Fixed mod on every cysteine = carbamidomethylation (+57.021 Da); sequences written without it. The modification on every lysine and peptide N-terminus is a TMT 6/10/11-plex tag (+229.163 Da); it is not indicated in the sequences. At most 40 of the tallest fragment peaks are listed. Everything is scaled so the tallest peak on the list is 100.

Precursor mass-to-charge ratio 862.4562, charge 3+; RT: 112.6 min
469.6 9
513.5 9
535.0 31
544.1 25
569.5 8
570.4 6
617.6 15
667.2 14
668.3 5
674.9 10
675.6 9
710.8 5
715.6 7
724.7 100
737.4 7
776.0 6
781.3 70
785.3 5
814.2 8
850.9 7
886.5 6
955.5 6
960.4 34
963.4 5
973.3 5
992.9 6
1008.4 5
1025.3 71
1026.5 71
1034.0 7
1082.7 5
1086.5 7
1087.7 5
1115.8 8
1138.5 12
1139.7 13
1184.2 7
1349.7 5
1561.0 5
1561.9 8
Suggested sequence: LILSETSIFDVLPNFFYHSN
Conf.: high
Modified residues: only the fixed ones | Chemical formula: C120[13C]4H182N25[15N]O34 | Monoisotopic mass: 2584.3416 Da | Mass error: +2.0 ppm | Bonds covered: 11 of 19 | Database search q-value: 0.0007 | Protein match: Acetyl-CoA carboxylase 1 (ACACA, Q13085) | Neutral mass: 2584.347 Da | Termini: one end was not made by the enzyme | Order taken from the database: L1-L3, S4-E5, P13-N14, F16-N20
Peaks accounted for: y5 (667.2); y6 (814.2); y8 (1025.3); y8^2 (513.5); y9 (1138.5); y14^2 (850.9); b3 (569.5); b5 (785.3); b7 (973.3); b8 (1086.5); b8^2 (544.1); b9^2 (617.6); b10^2 (674.9); b11^2 (724.7); b12 (1561.0); b12^2 (781.3); b15^2 (960.4); y8-NH3 (1008.4); b7-H2O (955.5); y5 M+1 (668.3); b8 M+1 (1087.7)

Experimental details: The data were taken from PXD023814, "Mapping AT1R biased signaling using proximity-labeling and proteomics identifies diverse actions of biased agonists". Taxon: Homo sapiens. Peptides were generated by digestion with trypsin. Fragmentation: CID. Expect fragment mass errors of up to 0.5 m/z.